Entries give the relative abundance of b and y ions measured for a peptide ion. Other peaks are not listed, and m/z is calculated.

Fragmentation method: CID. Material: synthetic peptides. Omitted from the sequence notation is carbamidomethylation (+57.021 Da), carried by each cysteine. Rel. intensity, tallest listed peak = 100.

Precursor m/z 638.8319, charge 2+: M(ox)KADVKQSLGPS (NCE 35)
<pre>
203.10(30%) "y2+"
260.12(33%) "y3+"
276.14(36%) "b2+"
347.17(27%) "b3+"
373.21(9%) "y4+"
460.24(15%) "y5+"
462.20(45%) "b4+"
509.27(15%) "b9++"
537.78(12%) "b10++"
561.27(58%) "b5+"
565.31(9%) "y11++"
586.31(27%) "b11++"
588.30(18%) "y6+"
689.37(18%) "b6+"
716.39(79%) "y7+"
815.46(67%) "y8+"
817.42(15%) "b7+"
904.46(15%) "b8+"
930.49(73%) "y9+"
1001.53(100%) "y10+"
1017.54(73%) "b9+"
1074.56(61%) "b10+"
</pre>

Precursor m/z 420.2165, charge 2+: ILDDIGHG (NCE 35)
<pre>
227.18(33%) "b2+"
270.12(4%) "y3+"
342.20(5%) "b3+"
363.67(2%) "y7++"
382.70(1%) "b7++"
383.20(6%) "y4+"
457.23(3%) "b4+"
498.23(4%) "y5+"
570.31(2%) "b5+"
613.26(100%) "y6+"
726.34(10%) "y7+"
</pre>

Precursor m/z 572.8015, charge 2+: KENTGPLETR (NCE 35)
<pre>
175.12(3%) "y1+"
258.14(8%) "b2+"
276.17(36%) "y2+"
372.19(5%) "b3+"
387.21(2%) "y7++"
405.21(14%) "y3+"
435.22(3%) "b8++"
473.24(5%) "b4+"
518.29(3%) "y4+"
530.26(7%) "b5+"
615.35(51%) "y5+"
672.37(78%) "y6+"
740.39(5%) "b7+"
773.42(39%) "y7+"
869.44(29%) "b8+"
887.46(98%) "y8+"
970.48(5%) "b9+"
1016.50(100%) "y9+"
</pre>

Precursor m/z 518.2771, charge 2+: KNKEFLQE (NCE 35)
<pre>
243.15(12%) "b2+"
276.12(25%) "y2+"
371.24(22%) "b3+"
380.72(6%) "b6++"
389.20(26%) "y3+"
444.75(52%) "b7++"
454.23(32%) "y7++"
500.28(100%) "b4+"
536.27(9%) "y4+"
647.35(52%) "b5+"
665.31(12%) "y5+"
760.44(72%) "b6+"
793.41(20%) "y6+"
888.49(17%) "b7+"
907.45(89%) "y7+"
</pre>

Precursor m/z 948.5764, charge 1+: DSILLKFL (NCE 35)
<pre>
316.15(7%) "b3+"
407.27(12%) "y3+"
429.23(21%) "b4+"
520.35(8%) "y4+"
542.32(38%) "b5+"
633.43(6%) "y5+"
670.41(10%) "b6+"
746.52(3%) "y6+"
817.48(100%) "b7+"
833.55(17%) "y7+"
</pre>

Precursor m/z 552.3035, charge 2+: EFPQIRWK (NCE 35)
<pre>
277.12(2%) "b2+"
414.25(100%) "y6++"
487.78(33%) "y7++"
489.29(7%) "y3+"
602.38(5%) "y4+"
730.44(3%) "y5+"
771.41(2%) "b6+"
827.49(26%) "y6+"
957.49(2%) "b7+"
</pre>

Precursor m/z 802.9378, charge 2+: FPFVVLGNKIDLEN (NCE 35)
<pre>
245.13(9%) "b2+"
262.10(6%) "y2+"
375.19(5%) "y3+"
392.20(11%) "b3+"
490.21(5%) "y4+"
491.27(27%) "b4+"
557.81(7%) "y10++"
558.33(2%) "b10++"
590.33(50%) "b5+"
603.30(6%) "y5+"
607.34(2%) "y11++"
615.85(12%) "b11++"
672.39(14%) "b12++"
680.88(15%) "y12++"
703.42(76%) "b6+"
729.40(6%) "y13++"
731.39(10%) "y6+"
736.91(93%) "b13++"
760.44(13%) "b7+"
845.44(19%) "y7+"
874.48(9%) "b8+"
902.46(100%) "y8+"
1002.58(15%) "b9+"
1015.54(66%) "y9+"
1114.61(48%) "y10+"
1115.66(58%) "b10+"
1213.68(17%) "y11+"
1230.69(30%) "b11+"
1343.77(48%) "b12+"
1360.75(9%) "y12+"
1472.81(12%) "b13+"
</pre>

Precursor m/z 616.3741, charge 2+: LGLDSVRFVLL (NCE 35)
<pre>
245.19(27%) "y2+"
284.20(2%) "b3+"
399.22(7%) "b4+"
444.75(4%) "b8++"
474.78(1%) "y8++"
486.26(3%) "b5+"
491.32(3%) "y4+"
494.28(40%) "b9++"
531.32(5%) "y9++"
550.83(69%) "b10++"
559.83(7%) "y10++"
585.32(8%) "b6+"
647.42(13%) "y5+"
741.43(11%) "b7+"
746.49(6%) "y6+"
833.52(12%) "y7+"
888.49(8%) "b8+"
948.55(11%) "y8+"
987.56(100%) "b9+"
1061.64(2%) "y9+"
1100.65(12%) "b10+"
1118.66(2%) "y10+"
</pre>

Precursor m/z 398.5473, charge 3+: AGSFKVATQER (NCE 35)
<pre>
129.07(7%) "b2+"
216.10(5%) "b3+"
267.14(12%) "y4++"
302.66(5%) "y5++"
304.16(10%) "y2+"
363.17(2%) "b4+"
381.71(19%) "b8++"
416.24(14%) "y7++"
432.22(17%) "y3+"
489.77(24%) "y8++"
533.27(100%) "y4+"
561.80(17%) "y10++"
604.30(2%) "y5+"
</pre>